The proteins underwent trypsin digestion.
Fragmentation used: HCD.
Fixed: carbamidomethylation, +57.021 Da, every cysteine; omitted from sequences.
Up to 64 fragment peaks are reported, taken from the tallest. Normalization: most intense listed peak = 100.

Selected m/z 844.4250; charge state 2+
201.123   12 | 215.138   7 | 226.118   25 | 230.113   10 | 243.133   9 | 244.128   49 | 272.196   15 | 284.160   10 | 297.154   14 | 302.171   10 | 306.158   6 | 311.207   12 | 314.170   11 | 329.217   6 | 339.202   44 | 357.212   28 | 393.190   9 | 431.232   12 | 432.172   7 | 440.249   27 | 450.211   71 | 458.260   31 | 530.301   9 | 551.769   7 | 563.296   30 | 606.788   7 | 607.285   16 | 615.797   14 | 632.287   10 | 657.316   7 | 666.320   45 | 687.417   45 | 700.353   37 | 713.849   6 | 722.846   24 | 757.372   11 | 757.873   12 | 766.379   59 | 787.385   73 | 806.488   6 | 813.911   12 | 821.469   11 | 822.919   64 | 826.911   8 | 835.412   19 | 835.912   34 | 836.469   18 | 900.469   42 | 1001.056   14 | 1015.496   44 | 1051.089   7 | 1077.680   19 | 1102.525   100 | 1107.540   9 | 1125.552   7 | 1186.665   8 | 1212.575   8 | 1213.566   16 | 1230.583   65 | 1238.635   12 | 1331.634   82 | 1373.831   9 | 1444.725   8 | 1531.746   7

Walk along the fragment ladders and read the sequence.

With a charge of 2+, the precursor at m/z 844.4250 amounts to 1686.835 Da as a neutral molecule.

Starting from water plus a proton (19.018), the y series reads from the C-terminus:
y2 306.158: +287.140 = a gap that may be M + R, or T + W (this step gives no order)
y3 393.190: +87.032 = S
y4 450.211: +57.021 = G
y5 563.296: +113.085 = L/I
y6 700.353: +137.057 = H
y7 787.385: +87.032 = S
y8 900.469: +113.084 = L/I
y9 1015.496: +115.027 = D
y10 1102.525: +87.029 = S
y11 1230.583: +128.058 = Q
y12 1331.634: +101.051 = T
y13 1444.725: +113.091 = L/I
y14 1531.746: +87.021 = S
Gap from the last y ion to MH+: 156.10 = a gap that may be R, or G + V (this step gives no order)

Reading from the N-terminal end, the b series starts at a proton (1.007):
b2 244.128: +243.121 = a gap that may be D + K, or G + W, or R + S (this step gives no order)
b3 357.212: +113.084 = L/I
b4 458.260: +101.048 = T
b ion 1125.552: +667.292 = an unresolved gap
b ion 1238.635: +113.083 = L/I

Reading, N- to C-terminus: {156.10}SLTQSDLSHLGS{287.140} (unresolved stretches are given as masses). Any L could be I.

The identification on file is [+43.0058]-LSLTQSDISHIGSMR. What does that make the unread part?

Gap 156.10 -> [+43.0058]-L (156.090)
Gap 287.140 -> MR (287.142)
Total: 1686.836 Da calculated, 1686.835 Da from the precursor.

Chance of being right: 0.99
Labelled peaks:
SL internal	201.12
LT internal	215.14
b2-H2O	226.12
TQ internal	230.11
b2	244.13
SLT-H2O internal	284.16
SLT internal	302.17
y2	306.16
a3	329.22
b3-H2O	339.20
b3	357.21
y3	393.19
TQSD internal	432.17
b4-H2O	440.25
y4	450.21
b4	458.26
y10++	551.77
y5	563.30
y11-H2O++	606.79
y11-NH3++	607.29
y11++	615.80
y12-H2O++	657.32
y12++	666.32
y6	700.35
b14++	757.37
b14++ iso1	757.87
y14++	766.38
y7	787.39
p-H2O++	835.41
p-NH3++	835.91
y8	900.47
y9	1015.50
y10	1102.53
b10-H2O	1107.54
b10	1125.55
y11-H2O	1212.58
y11-NH3	1213.57
y11	1230.58
b11	1238.64
y12	1331.63
y13	1444.73
y14	1531.75